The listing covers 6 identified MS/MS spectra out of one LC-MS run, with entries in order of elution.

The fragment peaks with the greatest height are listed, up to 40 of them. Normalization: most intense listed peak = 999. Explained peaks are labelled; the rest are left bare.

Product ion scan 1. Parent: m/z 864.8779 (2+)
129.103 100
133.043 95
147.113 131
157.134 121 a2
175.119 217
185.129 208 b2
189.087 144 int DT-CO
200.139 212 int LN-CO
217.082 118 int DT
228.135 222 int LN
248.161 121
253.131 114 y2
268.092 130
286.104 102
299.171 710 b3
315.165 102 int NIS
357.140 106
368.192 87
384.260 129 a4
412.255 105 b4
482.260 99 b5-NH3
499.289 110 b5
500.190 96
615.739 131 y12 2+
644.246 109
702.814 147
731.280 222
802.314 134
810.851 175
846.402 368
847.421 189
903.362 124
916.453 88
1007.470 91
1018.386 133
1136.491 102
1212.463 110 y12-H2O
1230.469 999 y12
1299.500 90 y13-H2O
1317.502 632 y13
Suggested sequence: ALNISPNDTASGSC[+58.0055]SPH
Probability: 0.90
Precursor neutral mass: 1727.741 Da

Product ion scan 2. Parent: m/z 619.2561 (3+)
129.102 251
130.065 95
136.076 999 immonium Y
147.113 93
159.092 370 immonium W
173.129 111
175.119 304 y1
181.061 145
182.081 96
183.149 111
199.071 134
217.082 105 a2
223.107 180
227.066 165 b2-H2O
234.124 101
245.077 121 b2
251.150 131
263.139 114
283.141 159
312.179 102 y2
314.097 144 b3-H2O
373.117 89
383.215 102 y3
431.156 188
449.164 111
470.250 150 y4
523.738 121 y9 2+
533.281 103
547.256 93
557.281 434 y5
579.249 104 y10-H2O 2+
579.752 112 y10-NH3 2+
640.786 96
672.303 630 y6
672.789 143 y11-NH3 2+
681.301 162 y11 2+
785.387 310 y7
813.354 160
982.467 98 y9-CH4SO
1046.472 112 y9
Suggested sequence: EDSYWENM[Oxidation]LN[Deamidated]SSAHR
Probability: 0.99
Molecular formula: C77H110N22O30S; Bonds covered: 10 of 14; Precursor neutral mass: 1854.746 Da; Order not shown by the fragments: E1-D2, S3-Y4, W5-E6, N7-M8

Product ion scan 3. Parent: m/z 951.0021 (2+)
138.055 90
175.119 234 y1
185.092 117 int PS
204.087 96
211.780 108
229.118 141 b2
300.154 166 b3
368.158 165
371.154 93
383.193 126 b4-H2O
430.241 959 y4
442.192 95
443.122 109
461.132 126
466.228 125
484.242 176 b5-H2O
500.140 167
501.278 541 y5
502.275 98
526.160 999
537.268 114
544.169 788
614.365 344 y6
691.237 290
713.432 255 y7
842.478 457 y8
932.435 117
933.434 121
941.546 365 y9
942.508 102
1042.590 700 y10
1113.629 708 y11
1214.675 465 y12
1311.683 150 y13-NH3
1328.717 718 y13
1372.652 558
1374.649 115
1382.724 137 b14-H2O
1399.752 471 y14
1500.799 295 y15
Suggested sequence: LN[Deamidated]ATTANTATVEVLAPSAR
Probability: 0.98
Molecular formula: C80H137N23O30; Bonds covered: 15 of 18; Precursor neutral mass: 1899.990 Da; Order not shown by the fragments: L1-N2, P16-A18

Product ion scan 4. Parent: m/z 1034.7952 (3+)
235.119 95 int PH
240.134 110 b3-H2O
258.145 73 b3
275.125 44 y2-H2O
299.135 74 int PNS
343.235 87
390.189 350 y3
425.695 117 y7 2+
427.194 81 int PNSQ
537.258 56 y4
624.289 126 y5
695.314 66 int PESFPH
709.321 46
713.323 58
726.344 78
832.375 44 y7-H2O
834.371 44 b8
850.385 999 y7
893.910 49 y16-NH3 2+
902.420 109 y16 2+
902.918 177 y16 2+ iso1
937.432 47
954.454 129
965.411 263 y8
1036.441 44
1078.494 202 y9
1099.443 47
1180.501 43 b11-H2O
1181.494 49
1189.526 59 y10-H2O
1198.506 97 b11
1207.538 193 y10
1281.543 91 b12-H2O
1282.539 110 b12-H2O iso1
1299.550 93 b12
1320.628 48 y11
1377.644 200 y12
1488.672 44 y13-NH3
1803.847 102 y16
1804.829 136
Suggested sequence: VTGLSNC[+58.0055]TSNYTPNSQGLELDPESFPHH
Probability: 0.90
Precursor neutral mass: 3101.364 Da

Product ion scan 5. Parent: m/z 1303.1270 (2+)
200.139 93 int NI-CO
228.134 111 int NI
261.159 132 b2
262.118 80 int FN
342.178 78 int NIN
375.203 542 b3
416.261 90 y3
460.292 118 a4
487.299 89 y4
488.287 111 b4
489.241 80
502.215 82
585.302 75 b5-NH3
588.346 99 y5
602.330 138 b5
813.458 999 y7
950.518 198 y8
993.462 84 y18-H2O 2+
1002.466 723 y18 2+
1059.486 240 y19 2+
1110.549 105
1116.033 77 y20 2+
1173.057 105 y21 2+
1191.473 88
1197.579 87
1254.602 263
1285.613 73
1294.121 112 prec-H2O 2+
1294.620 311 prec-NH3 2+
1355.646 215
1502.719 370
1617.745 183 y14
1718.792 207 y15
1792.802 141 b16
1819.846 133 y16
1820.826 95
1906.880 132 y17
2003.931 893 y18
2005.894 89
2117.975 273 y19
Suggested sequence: IFNINPSTTNFTGSC[+58.0055]HPQTAQLR
Probability: 0.90
Precursor neutral mass: 2604.239 Da

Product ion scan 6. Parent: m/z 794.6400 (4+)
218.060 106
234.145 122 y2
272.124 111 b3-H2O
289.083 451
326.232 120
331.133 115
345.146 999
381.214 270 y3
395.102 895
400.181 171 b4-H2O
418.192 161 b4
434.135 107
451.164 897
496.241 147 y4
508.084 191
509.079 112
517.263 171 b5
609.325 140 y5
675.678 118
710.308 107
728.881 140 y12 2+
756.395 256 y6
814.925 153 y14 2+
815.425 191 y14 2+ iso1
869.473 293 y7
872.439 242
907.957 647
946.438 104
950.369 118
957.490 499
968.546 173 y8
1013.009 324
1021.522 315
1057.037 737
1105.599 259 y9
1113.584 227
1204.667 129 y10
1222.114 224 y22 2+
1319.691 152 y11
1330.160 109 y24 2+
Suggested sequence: TTSQVSEGC[+58.0055]IAQVANATHDVHVLFLDFSK
Probability: 0.90
Precursor neutral mass: 3174.531 Da

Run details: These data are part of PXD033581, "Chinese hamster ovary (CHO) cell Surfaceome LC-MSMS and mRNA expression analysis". organism=Cricetulus griseus. Protease used: trypsin. The spectra were recorded on Q Exactive HF-X.